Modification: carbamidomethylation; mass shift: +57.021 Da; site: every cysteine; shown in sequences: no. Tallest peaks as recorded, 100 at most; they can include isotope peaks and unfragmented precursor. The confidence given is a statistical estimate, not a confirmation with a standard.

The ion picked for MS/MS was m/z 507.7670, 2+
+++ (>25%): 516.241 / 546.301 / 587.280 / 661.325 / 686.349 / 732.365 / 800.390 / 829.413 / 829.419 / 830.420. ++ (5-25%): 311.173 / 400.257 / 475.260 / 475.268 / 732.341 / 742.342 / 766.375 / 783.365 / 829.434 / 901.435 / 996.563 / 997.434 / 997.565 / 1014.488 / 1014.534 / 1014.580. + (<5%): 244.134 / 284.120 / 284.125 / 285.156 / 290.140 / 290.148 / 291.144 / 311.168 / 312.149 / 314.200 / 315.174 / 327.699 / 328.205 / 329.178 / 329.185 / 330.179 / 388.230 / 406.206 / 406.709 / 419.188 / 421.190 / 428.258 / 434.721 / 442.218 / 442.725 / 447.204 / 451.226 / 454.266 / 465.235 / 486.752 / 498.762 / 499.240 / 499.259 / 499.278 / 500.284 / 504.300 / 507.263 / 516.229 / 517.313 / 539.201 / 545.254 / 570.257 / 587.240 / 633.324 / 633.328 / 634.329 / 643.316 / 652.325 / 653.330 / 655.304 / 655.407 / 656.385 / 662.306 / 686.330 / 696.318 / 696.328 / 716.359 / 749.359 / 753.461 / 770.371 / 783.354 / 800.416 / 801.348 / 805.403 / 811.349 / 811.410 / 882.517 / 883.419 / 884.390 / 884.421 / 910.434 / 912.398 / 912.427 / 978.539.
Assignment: LTNVAPEDR, confident, 99%
Mods: none
Elemental formula: C42H71N13O16
Theoretical neutral mass: 1013.5142 Da
Precursor error: +5.2 ppm
Matched intensity: 31%
Backbone bonds with an ion: 7 of 8
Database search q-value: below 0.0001
Observed mass: 1013.519 Da
Residues whose order the peaks leave open: D8-R9
Fragment assignments:
* 285.156 = NVA internal
* 290.148 = y2
* 311.173 = b3-H2O
* 329.185 = b3
* 400.257 = a4
* 419.188 = y3
* 428.258 = b4
* 442.218 = y8-H2O++
* 451.226 = y8++
* 498.762 = precursor-H2O++
* 499.259 = precursor-NH3++
* 499.278 = b5
* 516.241 = y4
* 570.257 = y5-NH3
* 587.280 = y5
* 686.349 = y6
* 783.365 = y7-NH3
* 800.390 = y7
* 883.419 = y8-H2O
* 884.421 = y8-H2O isotope
* 901.435 = y8

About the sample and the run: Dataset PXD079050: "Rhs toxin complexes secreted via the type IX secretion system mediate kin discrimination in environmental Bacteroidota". Taxonomy: Chryseobacterium nematophagum. Conditions of this sample: material: culture supernatant (secreted proteins); genotype: wild type; time: overnight culture; extract: TCA precipitation. For digestion, trypsin was used. Instrument for these spectra: timsTOF HT.